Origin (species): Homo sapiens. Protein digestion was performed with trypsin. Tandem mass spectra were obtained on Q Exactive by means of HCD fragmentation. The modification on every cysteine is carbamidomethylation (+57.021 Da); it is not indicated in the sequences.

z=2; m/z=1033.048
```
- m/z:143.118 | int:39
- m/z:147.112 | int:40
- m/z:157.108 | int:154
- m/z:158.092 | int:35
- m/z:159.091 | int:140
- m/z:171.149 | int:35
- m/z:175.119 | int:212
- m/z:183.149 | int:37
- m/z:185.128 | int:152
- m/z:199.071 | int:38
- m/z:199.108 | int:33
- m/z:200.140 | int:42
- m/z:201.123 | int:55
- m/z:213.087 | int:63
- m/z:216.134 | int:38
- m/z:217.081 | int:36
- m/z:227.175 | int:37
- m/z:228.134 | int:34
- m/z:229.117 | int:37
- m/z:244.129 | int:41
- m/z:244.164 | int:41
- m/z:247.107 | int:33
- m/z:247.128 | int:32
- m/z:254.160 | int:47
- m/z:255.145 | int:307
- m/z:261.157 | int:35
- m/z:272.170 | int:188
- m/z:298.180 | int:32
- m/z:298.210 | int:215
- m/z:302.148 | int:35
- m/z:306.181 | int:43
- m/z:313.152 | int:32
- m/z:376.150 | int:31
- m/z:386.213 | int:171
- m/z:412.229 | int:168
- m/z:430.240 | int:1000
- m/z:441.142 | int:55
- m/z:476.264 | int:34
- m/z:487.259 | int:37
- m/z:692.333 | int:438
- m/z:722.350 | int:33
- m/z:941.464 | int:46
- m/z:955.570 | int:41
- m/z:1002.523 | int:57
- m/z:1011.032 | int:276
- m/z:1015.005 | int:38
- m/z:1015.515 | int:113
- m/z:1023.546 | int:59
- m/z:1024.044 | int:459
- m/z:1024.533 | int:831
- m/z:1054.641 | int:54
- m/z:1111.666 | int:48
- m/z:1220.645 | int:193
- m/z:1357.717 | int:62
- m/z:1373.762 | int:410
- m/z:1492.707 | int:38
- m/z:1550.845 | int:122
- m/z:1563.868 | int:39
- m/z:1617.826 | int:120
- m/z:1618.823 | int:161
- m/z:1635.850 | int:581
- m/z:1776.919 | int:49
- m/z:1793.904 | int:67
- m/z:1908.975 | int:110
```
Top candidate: RPFGISALIVGFDFDGTPR
Confidence: confident, 99%
Runners-up: nothing close
Modifications: none | Theoretical neutral mass: 2064.0793 Da | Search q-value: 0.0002 | Measured neutral mass: 2064.081 Da | Stretches of unproven order: F3-I9, F12-D13, F14-D15, G16-T17
Assignments:
430.240 y4+
1024.533 precursor-NH3++
1635.850 b15+
1024.044 precursor-H2O++
692.333 y6+
1373.762 b13+
255.145 y2-NH3+
298.210 int(ALI)
175.119 y1+
272.170 y2+
412.229 y4-H2O+
1618.823 b15-NH3+
157.108 y1-H2O+
185.128 int(AL)
1617.826 b15-H2O+
1908.975 y18+
1793.904 b17+
201.123 int(IS)
1054.641 b10+
1776.919 b17-NH3+
1111.666 b11+
254.160 b2+
955.570 b9+
227.175 int(LI)
158.092 y1-NH3+
302.148 int(PFG)
199.108 int(TP)